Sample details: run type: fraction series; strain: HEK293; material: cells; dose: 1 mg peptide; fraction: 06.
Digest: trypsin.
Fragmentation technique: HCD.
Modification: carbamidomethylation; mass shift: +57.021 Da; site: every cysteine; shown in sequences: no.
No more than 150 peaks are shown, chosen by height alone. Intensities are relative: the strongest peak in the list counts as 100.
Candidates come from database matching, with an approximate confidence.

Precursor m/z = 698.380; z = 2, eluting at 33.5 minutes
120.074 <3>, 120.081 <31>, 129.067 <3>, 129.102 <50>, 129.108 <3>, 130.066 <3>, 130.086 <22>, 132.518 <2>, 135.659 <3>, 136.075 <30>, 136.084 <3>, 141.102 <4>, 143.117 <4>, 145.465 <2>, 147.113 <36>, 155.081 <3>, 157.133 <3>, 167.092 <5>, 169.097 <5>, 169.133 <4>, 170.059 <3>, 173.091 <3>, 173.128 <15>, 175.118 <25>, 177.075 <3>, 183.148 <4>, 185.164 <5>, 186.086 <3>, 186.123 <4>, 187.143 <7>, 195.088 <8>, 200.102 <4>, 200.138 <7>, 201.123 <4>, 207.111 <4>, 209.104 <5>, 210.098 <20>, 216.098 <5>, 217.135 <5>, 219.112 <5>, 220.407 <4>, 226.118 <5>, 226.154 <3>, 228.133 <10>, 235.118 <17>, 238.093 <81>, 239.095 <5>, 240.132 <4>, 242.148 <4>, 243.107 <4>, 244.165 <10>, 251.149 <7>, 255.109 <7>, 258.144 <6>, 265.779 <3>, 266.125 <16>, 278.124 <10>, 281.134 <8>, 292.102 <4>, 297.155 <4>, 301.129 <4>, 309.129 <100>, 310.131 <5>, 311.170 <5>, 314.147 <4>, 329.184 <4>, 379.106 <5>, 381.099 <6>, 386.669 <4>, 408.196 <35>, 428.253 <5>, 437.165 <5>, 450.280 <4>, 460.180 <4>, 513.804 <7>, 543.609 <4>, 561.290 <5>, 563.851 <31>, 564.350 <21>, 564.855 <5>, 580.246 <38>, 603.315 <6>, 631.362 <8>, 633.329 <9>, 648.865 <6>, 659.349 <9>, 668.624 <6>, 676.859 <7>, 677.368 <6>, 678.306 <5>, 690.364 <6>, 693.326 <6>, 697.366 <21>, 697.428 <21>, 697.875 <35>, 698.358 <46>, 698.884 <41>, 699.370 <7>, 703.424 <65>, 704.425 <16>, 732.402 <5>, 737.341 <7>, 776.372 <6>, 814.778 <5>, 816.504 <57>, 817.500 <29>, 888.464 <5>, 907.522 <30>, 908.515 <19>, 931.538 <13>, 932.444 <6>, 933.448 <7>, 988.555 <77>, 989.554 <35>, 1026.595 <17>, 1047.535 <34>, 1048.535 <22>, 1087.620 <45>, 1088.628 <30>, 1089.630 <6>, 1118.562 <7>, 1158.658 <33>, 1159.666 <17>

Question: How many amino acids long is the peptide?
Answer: Number of residues: 13.

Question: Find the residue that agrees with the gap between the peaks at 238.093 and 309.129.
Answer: A residue mass of 71.037, that of alanine (A), matches the observed gap of 71.036.

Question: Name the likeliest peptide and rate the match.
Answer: (carb)-GHAVGDIPGVRFK
How sure: probable, 90%

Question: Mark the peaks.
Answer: F immonium = 120.08, y1-H2O = 129.10, y1-NH3 = 130.09, y1 = 147.11, internal-PG = 155.08, internal-HA = 209.10, a2 = 210.10, internal-AVG = 228.13, b2 = 238.09, b2+i = 239.10, a3 = 281.13, b3 = 309.13, b3+i = 310.13, b4 = 408.20, y3 = 450.28, b6 = 580.25, b7 = 693.33, y6 = 703.42, y6+i = 704.43, y7 = 816.50, y7+i = 817.50, y8 = 931.54, y9 = 988.56, y9+i = 989.55, y10 = 1087.62, y10+i = 1088.63, y10+2i = 1089.63, y11 = 1158.66, y11+i = 1159.67

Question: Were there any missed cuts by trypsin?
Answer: Yes: after R11 (1 in all).

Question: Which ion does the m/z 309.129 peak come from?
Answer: The ion observed at m/z 309.129 is b3. It represents the first 3 residues (GHA), charge 1+.